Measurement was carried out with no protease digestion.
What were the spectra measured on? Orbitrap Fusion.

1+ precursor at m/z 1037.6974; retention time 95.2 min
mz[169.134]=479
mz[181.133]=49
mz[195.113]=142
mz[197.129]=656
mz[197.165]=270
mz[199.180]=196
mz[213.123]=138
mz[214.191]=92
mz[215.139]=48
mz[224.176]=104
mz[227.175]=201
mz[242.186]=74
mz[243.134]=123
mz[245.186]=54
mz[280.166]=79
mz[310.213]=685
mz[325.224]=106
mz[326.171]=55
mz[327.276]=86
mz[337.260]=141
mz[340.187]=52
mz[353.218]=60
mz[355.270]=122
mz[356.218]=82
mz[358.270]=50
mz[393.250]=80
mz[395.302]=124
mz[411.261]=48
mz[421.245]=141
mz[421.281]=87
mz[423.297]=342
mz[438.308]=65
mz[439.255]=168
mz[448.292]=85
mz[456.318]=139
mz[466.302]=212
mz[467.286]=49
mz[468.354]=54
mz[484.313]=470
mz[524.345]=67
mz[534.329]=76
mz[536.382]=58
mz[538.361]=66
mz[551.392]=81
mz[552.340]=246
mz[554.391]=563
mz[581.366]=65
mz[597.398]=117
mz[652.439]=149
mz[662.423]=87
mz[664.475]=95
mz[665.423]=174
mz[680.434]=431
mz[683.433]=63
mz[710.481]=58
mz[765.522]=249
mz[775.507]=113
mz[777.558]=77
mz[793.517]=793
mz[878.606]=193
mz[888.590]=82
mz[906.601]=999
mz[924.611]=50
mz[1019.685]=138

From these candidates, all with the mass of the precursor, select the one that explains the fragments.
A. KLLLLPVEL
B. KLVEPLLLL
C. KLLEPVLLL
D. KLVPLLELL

Option: C; peptide: KLLEPVLLL. b and y ions with a match: 6 for A, 6 for B, 11 for C and 7 for D.

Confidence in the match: 0.99
Annotated peaks:
int PV-CO: 169.13
int PV: 197.13
a2: 214.19
int LE-CO: 215.14
y2-H2O: 227.18
b2: 242.19
int LE: 243.13
y2: 245.19
int PVL: 310.21
int EPV: 326.17
a3: 327.28
int LEP: 340.19
b3: 355.27
int LLE: 356.22
y3: 358.27
int PVLL: 423.30
int LEPV: 439.26
a4: 456.32
b4-H2O: 466.30
b4-NH3: 467.29
b4: 484.31
y5: 554.39
b5: 581.37
a6: 652.44
b6-H2O: 662.42
y6-H2O: 665.42
b6: 680.43
y6: 683.43
a7: 765.52
b7-H2O: 775.51
b7: 793.52
a8: 878.61
b8-H2O: 888.59
b8: 906.60
parent-H2O: 1019.69